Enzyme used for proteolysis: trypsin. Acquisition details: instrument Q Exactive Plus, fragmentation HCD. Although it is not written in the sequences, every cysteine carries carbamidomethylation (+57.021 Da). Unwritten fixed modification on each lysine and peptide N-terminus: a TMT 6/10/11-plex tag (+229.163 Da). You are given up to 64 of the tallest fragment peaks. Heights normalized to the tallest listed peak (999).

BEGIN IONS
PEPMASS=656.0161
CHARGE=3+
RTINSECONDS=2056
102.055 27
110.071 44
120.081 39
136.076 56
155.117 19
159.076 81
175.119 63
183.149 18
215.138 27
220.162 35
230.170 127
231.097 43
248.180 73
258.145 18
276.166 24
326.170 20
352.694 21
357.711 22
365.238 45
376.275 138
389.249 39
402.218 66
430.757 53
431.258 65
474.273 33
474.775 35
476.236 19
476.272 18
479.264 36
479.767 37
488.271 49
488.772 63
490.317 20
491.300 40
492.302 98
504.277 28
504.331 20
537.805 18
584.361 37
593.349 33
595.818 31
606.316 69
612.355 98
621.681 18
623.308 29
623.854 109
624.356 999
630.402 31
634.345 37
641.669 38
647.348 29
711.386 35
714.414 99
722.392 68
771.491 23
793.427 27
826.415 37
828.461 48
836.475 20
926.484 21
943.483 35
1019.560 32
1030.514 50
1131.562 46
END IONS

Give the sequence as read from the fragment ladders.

The precursor sits at m/z 656.0161 with charge 3+, so the neutral mass is 1965.026 Da.

From the C-terminus, the y series, with water plus one proton (19.018) as its origin:
y1 175.119: +156.101 = R
y2 276.166: +101.047 = T
y3 389.249: +113.083 = L/I
y4 504.277: +115.028 = D
y6 714.414: +210.137 = a mass that would fit L/I + P
y7 828.461: +114.047 = N
y8 943.483: +115.022 = D
y9 1030.514: +87.031 = S
y10 1131.562: +101.048 = T
What is left from the last y ion to MH+: 834.47 = a gap of unknown composition

b series | from N-terminus | start H+ (1.007):
b2 492.302: +491.295 = a mass that would fit V + Y, after taking off the terminal +229.16
b3 593.349: +101.047 = T
b4 722.392: +129.043 = E

b 722.392 plus y 1131.562 differs from the neutral mass plus two protons by 113.09 = L/I

The steps fix <491.295>TELTSDN<210.137>DLTR, where a mass stands for residues that they leave open. L = Leu or Ile.

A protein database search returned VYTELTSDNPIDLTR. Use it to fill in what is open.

Gap 491.295 -> (tmt)-VY (491.295)
Gap 210.137 -> PI (210.137)
Its calculated mass is 1965.026 Da, and the precursor gives 1965.026.

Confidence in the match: very strong
Peak identities: 102.055: immonium E, 136.076: immonium Y, 175.119: y1, 230.170: intact tag, 276.166: y2, 357.711: y6(2+), 389.249: y3, 492.302: b2, 504.277: y4, 593.349: b3, 714.414: y6, 722.392: b4, 828.461: y7, 943.483: y8, 1030.514: y9, 1131.562: y10